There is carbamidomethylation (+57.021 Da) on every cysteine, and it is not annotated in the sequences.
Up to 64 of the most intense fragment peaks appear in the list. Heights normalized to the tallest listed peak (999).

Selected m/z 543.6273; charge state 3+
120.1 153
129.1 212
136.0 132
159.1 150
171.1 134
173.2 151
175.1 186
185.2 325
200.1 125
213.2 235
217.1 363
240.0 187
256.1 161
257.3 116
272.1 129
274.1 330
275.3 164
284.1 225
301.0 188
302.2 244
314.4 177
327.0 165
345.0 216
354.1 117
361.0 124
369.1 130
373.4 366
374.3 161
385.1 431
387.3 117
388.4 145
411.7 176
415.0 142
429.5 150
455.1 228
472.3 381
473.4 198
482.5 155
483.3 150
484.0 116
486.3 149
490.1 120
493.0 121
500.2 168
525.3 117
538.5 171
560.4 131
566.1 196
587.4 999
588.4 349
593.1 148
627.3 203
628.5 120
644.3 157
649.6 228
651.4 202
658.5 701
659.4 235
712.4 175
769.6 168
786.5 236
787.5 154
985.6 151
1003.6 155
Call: IVDWLSEQADVVVR
Confidence: 0.99
Runners-up: none found
Calculated monoisotopic mass: 1627.8570 Da
Mass error: +1.9 ppm
Bonds covered: 10 of 13
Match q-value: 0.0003
Protein: Adenylosuccinate synthetase (purA, B7L289)
Protein positions: 19-32
Taxon: Methylorubrum extorquens
Residues whose order the peaks leave open: I1-V2, W4-L5, S6-E7
Peak annotations:
120.1 153 unknown
129.1 212 unknown
136.0 132 unknown
159.1 150 immonium W
171.1 134 unknown
173.2 151 unknown
175.1 186 y1
185.2 325 a2
200.1 125 unknown
213.2 235 b2
217.1 363 unknown
240.0 187 unknown
256.1 161 unknown
257.3 116 unknown
272.1 129 unknown
274.1 330 y2
275.3 164 unknown
284.1 225 unknown
301.0 188 unknown
302.2 244 unknown
314.4 177 unknown
327.0 165 unknown
345.0 216 unknown
354.1 117 unknown
361.0 124 unknown
369.1 130 unknown
373.4 366 y3
374.3 161 unknown
385.1 431 unknown
387.3 117 unknown
388.4 145 unknown
411.7 176 unknown
415.0 142 unknown
429.5 150 unknown
455.1 228 unknown
472.3 381 y4
473.4 198 unknown
482.5 155 unknown
483.3 150 unknown
484.0 116 unknown
486.3 149 b8++ or a4
490.1 120 unknown
493.0 121 unknown
500.2 168 unknown
525.3 117 unknown
538.5 171 unknown
560.4 131 unknown
566.1 196 unknown
587.4 999 y5
588.4 349 y5 isotope
593.1 148 unknown
627.3 203 b5
628.5 120 unknown
644.3 157 unknown
649.6 228 unknown
651.4 202 y11++
658.5 701 y6
659.4 235 y6 isotope
712.4 175 unknown
769.6 168 unknown
786.5 236 y7
787.5 154 y7 isotope
985.6 151 unknown
1003.6 155 unknown

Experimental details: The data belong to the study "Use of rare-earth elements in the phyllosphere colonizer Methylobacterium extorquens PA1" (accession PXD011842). Species of origin: Methylorubrum extorquens PA1. Sample details: strain: PA1; material: bacterial cells. Proteins were subjected to digestion with trypsin. Fragmentation: HCD; instrument: Orbitrap Fusion. Fragment masses are of low resolution, good to about 0.5 m/z.